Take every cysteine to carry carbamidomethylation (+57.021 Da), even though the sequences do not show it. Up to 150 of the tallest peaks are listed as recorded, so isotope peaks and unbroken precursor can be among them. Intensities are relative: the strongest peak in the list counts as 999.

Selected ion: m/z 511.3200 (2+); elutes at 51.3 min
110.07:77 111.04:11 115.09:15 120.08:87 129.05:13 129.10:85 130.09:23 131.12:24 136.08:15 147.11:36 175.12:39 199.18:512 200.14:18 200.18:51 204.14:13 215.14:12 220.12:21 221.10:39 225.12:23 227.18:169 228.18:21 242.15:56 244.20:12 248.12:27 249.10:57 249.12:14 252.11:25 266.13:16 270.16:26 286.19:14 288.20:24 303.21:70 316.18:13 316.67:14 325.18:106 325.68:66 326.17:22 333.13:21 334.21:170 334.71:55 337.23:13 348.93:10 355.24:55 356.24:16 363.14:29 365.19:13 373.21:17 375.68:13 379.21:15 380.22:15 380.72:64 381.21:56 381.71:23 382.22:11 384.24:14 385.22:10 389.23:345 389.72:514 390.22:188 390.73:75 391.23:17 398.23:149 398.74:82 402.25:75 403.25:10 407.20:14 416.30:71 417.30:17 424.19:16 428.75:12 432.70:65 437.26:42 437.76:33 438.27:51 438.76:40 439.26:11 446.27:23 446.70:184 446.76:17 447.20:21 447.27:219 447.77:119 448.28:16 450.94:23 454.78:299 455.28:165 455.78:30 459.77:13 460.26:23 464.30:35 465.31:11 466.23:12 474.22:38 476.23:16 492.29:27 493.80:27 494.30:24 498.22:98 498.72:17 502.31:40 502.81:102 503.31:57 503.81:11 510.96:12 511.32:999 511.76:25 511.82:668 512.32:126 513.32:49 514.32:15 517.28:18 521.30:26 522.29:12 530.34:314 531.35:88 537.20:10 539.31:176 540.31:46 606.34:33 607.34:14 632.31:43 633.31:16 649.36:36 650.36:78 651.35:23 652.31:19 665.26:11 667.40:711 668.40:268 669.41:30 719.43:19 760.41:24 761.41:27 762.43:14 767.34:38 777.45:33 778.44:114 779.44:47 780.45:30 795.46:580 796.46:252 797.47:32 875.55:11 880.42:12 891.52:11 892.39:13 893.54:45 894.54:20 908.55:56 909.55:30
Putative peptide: LLQHNLRK - 0.50; else LLQHNIRK - 0.50
Marked peaks (first sequence): 147.11 y1, 303.21 y2, 416.30 y3, 530.34 y4, 667.40 y5, 334.21 y5^2, 795.46 y6, 398.23 y6^2, 908.55 y7, 454.78 y7^2, 227.18 b2, 355.24 b3, 492.29 b4, 606.34 b5, 719.43 b6, 438.27 b7^2, 129.10 y1-H2O, 130.09 y1-NH3, 286.19 y2-NH3, 513.32 y4-NH3, 778.44 y6-NH3, 389.72 y6-NH3^2, 891.52 y7-NH3, 446.27 y7-NH3^2, 337.23 b3-H2O, 199.18 a2, 464.30 a4, 502.31 precursor-H2O^2, 502.81 precursor-NH3^2, 511.32 precursor^2, 242.15 int(LQ), 252.11 int(HN), 266.13 int(QH), 365.19 int(HNL), 379.21 int(LQH), 384.24 int(NLR), 110.07 H immonium, 200.18 a2+i, 228.18 b2+i, 334.71 y5^2+i, 356.24 b3+i, 390.22 y6-NH3^2+i, 390.73 y6-NH3^2+2i, 391.23 y6-NH3^2+3i, 398.74 y6^2+i, 417.30 y3+i, 438.76 b7^2+i, 439.26 b7^2+2i, 446.76 y7-NH3^2+i, 455.28 y7^2+i, 455.78 y7^2+2i, 465.31 a4+i, 503.31 precursor-NH3^2+i, 503.81 precursor-NH3^2+2i, 511.82 precursor^2+i, 512.32 precursor^2+2i, 514.32 y4-NH3+i, 531.35 y4+i, 607.34 b5+i, 668.40 y5+i, 669.41 y5+2i, 779.44 y6-NH3+i, 780.45 y6-NH3+2i, 796.46 y6+i, 797.47 y6+2i, 909.55 y7+i

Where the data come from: The sample is from Homo sapiens. How were the ions fragmented? By HCD.